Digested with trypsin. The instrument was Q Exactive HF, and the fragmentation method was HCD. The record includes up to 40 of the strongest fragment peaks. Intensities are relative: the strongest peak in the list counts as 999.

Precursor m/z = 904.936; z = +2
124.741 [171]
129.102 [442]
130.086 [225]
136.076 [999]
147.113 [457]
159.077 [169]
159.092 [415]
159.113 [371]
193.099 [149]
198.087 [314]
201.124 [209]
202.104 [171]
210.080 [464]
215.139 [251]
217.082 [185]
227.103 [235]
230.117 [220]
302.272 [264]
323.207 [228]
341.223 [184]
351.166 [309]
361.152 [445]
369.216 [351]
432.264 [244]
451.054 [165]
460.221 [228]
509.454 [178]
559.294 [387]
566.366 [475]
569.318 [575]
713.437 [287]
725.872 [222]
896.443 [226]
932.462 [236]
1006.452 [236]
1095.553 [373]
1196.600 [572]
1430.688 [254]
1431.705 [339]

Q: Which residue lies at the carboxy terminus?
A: K = lysine.

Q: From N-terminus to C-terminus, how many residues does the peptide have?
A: 15 residues.

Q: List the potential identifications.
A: {"ASGYSFTSYYIHWVK": "confident, 99%"}

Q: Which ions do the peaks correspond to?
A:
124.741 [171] [unknown]
129.102 [442] [y1-18]
130.086 [225] [y1-17]
136.076 [999] [Y immonium]
147.113 [457] [y1]
159.077 [169] [b2]
159.092 [415] [W immonium]
159.113 [371] [unknown]
193.099 [149] [unknown]
198.087 [314] [b3-18]
201.124 [209] [unknown]
202.104 [171] [unknown]
210.080 [464] [unknown]
215.139 [251] [unknown]
217.082 [185] [unknown]
227.103 [235] [unknown]
230.117 [220] [unknown]
302.272 [264] [unknown]
323.207 [228] [unknown]
341.223 [184] [unknown]
351.166 [309] [unknown]
361.152 [445] [b4-18]
369.216 [351] [unknown]
432.264 [244] [y3]
451.054 [165] [unknown]
460.221 [228] [unknown]
509.454 [178] [unknown]
559.294 [387] [unknown]
566.366 [475] [unknown]
569.318 [575] [y4]
713.437 [287] [unknown]
725.872 [222] [unknown]
896.443 [226] [unknown]
932.462 [236] [unknown]
1006.452 [236] [unknown]
1095.553 [373] [y8]
1196.600 [572] [y9]
1430.688 [254] [y11]
1431.705 [339] [unknown]

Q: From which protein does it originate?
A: Immunoglobulin heavy variable 1-66 (Ighv1-66, A0A075B5X5), residues 43 to 57.